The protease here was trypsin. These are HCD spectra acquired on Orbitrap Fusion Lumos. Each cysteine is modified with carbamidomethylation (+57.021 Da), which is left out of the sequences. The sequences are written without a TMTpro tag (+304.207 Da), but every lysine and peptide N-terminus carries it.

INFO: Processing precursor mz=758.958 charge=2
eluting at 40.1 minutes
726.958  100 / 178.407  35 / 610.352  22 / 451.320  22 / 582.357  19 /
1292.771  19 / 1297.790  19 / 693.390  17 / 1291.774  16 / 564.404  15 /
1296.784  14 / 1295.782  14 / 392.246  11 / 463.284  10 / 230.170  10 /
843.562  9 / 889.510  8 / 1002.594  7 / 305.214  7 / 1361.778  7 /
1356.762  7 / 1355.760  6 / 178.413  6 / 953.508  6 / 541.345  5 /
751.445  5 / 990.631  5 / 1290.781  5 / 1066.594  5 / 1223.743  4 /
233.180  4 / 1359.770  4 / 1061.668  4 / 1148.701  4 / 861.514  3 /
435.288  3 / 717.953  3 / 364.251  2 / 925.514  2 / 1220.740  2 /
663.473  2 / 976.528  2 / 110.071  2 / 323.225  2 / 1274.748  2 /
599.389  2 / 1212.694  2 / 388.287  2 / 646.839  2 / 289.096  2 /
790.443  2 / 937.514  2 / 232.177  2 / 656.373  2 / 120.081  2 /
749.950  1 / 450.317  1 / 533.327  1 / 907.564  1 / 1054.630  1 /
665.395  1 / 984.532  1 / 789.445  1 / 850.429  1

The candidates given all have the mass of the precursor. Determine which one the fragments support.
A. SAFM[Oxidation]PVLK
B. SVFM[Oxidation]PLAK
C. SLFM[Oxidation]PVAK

(A)
The counts of b and y ions that match are 10 for A, 3 for B and 3 for C.

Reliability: confident
Peak annotations: F immonium = 120.081; tag ion = 305.214; a1 = 364.251; b1 = 392.246; a2 = 435.288; y1 = 451.320; b2 = 463.284; y2 = 564.404; a3 = 582.357; b3 = 610.352; y3 = 663.473; b4-CH4SO = 693.390; precursor-CH4SO²⁺ = 726.958; precursor-H2O²⁺ = 749.950; b5-CH4SO = 790.443; y5-CH4SO = 843.562; b6-CH4SO = 889.510; y5 = 907.564; a6 = 925.514; b6 = 953.508; y6-CH4SO = 990.631; b7-CH4SO = 1002.594; y6 = 1054.630; y7-CH4SO = 1061.668; b7 = 1066.594